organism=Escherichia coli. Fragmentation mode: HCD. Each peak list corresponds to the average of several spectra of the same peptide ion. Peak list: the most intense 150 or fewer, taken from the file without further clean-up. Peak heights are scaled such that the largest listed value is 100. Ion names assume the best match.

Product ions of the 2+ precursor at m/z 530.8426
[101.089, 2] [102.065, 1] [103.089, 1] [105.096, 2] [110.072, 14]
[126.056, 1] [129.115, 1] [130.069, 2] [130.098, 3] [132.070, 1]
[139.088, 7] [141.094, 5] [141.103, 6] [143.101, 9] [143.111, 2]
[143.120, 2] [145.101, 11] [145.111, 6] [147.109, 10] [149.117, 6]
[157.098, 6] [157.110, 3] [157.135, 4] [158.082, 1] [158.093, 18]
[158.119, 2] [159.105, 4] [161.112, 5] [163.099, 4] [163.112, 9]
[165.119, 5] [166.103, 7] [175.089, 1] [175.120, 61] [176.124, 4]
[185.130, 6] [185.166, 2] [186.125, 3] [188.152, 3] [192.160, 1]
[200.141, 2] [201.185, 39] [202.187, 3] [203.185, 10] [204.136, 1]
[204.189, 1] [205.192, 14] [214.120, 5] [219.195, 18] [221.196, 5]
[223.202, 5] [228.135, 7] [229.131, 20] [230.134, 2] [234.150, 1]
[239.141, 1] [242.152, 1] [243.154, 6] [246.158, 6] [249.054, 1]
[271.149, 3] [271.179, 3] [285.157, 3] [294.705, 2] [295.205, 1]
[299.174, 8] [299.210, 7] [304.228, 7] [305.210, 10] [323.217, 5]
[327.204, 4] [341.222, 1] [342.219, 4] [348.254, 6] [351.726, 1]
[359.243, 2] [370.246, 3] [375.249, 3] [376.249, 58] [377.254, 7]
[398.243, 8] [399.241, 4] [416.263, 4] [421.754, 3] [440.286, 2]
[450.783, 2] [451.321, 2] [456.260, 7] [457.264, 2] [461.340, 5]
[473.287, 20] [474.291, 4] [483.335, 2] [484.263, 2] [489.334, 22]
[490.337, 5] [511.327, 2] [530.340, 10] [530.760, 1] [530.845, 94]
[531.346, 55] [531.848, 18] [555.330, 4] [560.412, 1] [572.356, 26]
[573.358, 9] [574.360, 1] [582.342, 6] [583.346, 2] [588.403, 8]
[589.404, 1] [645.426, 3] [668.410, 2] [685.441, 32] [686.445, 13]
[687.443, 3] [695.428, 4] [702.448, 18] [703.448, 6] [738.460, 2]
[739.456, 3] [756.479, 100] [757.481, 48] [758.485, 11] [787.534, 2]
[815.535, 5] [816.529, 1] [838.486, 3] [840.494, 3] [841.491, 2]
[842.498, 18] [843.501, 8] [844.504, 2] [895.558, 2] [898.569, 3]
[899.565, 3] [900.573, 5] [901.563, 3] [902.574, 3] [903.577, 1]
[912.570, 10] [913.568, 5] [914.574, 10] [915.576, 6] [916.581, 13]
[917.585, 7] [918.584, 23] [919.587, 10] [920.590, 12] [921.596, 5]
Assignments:
* 129.115 = immonium R
* 157.110 = y1-H2O+
* 158.093 = y1-NH3+
* 175.120 = y1+
* 176.124 = y1+ M+1
* 214.120 = internal VGG
* 228.135 = internal GGI
* 229.131 = y2-NH3+
* 230.134 = y2-NH3+ M+1
* 242.152 = internal GIA
* 246.158 = y2+
* 299.174 = internal GGIA
* 305.210 = whole tag
* 327.204 = internal IVGG
* 342.219 = y3-NH3+
* 348.254 = a1+
* 359.243 = y3+
* 376.249 = b1+
* 377.254 = b1+ M+1
* 416.263 = y4+
* 456.260 = y5-NH3+
* 457.264 = y5-NH3+ M+1
* 461.340 = a2+
* 473.287 = y5+
* 474.291 = y5+ M+1
* 489.334 = b2+
* 490.337 = b2+ M+1
* 530.845 = precursor++
* 531.346 = precursor++ M+1
* 531.848 = precursor++ M+2
* 555.330 = y6-NH3+
* 560.412 = a3+
* 572.356 = y6+
* 573.358 = y6+ M+1
* 574.360 = y6+ M+2
* 588.403 = b3+
* 589.404 = b3+ M+1
* 645.426 = b4+
* 668.410 = y7-NH3+
* 685.441 = y7+
* 686.445 = y7+ M+1
* 687.443 = y7+ M+2
* 702.448 = b5+
* 703.448 = b5+ M+1
* 787.534 = a6+
* 815.535 = b6+
* 816.529 = b6+ M+1
Peptide matches:
- (itraq8)-AIVGGIAR (99%)
Share of listed intensity explained: 47%; Backbone bonds with an ion: 7 of 7; Protein match: Acetyl-coenzyme A carboxylase carboxyl transferase subunit alpha (accA, P0ABD5); Position in protein: 100-107; Order taken from the database: none